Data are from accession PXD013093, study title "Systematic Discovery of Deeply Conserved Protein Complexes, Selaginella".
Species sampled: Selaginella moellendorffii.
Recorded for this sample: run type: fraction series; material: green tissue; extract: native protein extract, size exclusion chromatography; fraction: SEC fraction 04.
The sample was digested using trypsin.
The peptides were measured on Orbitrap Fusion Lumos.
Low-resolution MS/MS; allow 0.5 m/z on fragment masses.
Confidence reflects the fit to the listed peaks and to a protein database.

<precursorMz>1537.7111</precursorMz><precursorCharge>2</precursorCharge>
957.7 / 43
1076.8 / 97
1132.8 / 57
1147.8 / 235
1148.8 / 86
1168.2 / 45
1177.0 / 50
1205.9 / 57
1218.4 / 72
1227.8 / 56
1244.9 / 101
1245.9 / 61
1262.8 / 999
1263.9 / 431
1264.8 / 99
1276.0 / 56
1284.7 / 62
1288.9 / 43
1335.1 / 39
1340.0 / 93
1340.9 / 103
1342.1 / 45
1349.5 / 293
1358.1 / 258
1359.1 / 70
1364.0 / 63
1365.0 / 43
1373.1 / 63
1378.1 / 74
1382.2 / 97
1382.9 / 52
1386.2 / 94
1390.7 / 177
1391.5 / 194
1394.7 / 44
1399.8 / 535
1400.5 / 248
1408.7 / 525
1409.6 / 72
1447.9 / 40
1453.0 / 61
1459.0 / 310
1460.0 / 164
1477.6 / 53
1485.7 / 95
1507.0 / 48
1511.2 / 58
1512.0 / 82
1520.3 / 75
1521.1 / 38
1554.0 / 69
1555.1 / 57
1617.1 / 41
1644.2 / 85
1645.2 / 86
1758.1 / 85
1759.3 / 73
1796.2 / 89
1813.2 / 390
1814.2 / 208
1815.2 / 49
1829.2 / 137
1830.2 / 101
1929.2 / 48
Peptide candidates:
#1 GPLENLSDHLADPVANNAW[+31.9898]AYATNFTPGS	35%
Observed mass: 3073.408 Da
Fragment matches: y9 = 957.7; y17 = 1813.2; y25++ = 1340.0; b10 = 1076.8; b11 +A = 1147.8; b12 +D = 1262.8; b14 +PV = 1459.0; b17 +ANN = 1758.1; b18 +A = 1829.2; b25++ = 1358.1; b28++ +TPG = 1485.7; b12-H2O = 1244.9; b15-H2O = 1512.0; b11 M+1 = 1148.8; b12 M+1 = 1263.9; b14 M+1 = 1460.0; b17 M+1 = 1759.3; y17 M+1 = 1814.2; b18 M+1 = 1830.2